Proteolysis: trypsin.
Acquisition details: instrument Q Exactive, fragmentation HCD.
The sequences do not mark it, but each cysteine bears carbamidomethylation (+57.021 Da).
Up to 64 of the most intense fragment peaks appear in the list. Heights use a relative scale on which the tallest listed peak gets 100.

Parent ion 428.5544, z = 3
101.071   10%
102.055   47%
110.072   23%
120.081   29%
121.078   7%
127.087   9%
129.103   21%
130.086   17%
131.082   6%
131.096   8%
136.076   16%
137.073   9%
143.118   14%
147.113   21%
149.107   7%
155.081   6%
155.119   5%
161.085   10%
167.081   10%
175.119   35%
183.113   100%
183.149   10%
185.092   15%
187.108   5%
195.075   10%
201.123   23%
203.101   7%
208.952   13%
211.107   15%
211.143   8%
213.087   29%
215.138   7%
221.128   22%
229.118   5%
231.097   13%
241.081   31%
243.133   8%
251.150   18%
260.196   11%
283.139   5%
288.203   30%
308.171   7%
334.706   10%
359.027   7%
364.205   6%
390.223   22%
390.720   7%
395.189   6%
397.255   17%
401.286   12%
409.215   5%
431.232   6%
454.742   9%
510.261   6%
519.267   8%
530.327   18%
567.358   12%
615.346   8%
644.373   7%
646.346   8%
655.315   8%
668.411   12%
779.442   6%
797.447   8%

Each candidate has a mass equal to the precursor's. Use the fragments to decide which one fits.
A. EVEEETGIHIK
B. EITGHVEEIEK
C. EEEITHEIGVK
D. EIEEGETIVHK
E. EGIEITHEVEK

Answer: A (EVEEETGIHIK). Counting the matched b and y ions gives 8 for A, 2 for B, 1 for C, 2 for D and 1 for E.

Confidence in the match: 0.99
Ion assignments: 102.055 a1; 110.072 imm H; 201.123 a2; 390.223 y7-H2O++; 129.103 y1-H2O; 147.113 y1; 397.255 y3; 130.086 y1-NH3; 211.107 b2-H2O; 567.358 y5; 668.411 y6; 260.196 y2; 334.706 y6++; 454.742 y8-H2O++; 519.267 y9-H2O++; 797.447 y7; 308.171 internal GIH; 390.720 y7-NH3++; 779.442 y7-H2O; 229.118 b2; 409.215 internal TGIH